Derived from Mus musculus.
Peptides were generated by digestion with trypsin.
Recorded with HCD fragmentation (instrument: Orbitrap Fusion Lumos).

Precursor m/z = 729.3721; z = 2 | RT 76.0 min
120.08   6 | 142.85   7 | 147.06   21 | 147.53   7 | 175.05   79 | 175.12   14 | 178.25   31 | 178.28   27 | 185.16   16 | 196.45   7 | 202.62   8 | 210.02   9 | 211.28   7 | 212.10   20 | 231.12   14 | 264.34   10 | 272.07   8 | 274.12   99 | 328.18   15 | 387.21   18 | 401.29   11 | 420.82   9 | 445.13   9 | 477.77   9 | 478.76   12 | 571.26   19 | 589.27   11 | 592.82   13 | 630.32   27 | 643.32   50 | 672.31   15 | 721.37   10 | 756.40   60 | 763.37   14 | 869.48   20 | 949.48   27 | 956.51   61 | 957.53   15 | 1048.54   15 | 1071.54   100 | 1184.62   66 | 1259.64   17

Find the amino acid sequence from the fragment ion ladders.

The precursor m/z of 729.3721 at charge 2+ translates to a neutral mass of 1456.730 Da.

The y ions, taken from the C-terminus, build up from water plus a proton (19.018):
y1 175.12: +156.10 = R
y? 643.32: +468.20 = a stretch of undetermined residues
y? 756.40: +113.08 = L/I
y? 869.48: +113.08 = L/I
y? 956.51: +87.03 = S
y? 1071.54: +115.03 = D
y? 1184.62: +113.08 = L/I
Taking the last y ion from MH+ leaves 273.12 = perhaps C(+57.02) + L/I, or S + W (order unknown)

b ladder as read from the N-terminus, with a proton (1.007) as the base:
b? 175.05: +174.04 = a stretch of undetermined residues
b? 274.12: +99.07 = V
b? 387.21: +113.09 = L/I
b? 589.27: +202.06 = perhaps A + M, or D + S (order unknown)

Partial sequence: [174.04]VLDSLL[468.20]R. L stands for leucine or isoleucine, which have the same mass.

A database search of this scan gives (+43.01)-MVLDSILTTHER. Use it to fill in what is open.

174.04: (+43.01)-M, 174.046 by calculation
468.20: TTHE, 468.197 by calculation
Its calculated mass is 1456.734 Da, and the precursor gives 1456.730.

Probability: 0.85
Interpreted peaks: 147.06 a1; 175.05 b1; 175.12 y1; 274.12 b2; 328.18 VLD internal; 387.21 b3; 478.76 y8++; 571.26 b5-H2O; 589.27 b5; 592.82 y10++; 643.32 y5; 756.40 y6; 869.48 y7; 956.51 y8; 1071.54 y9; 1184.62 y10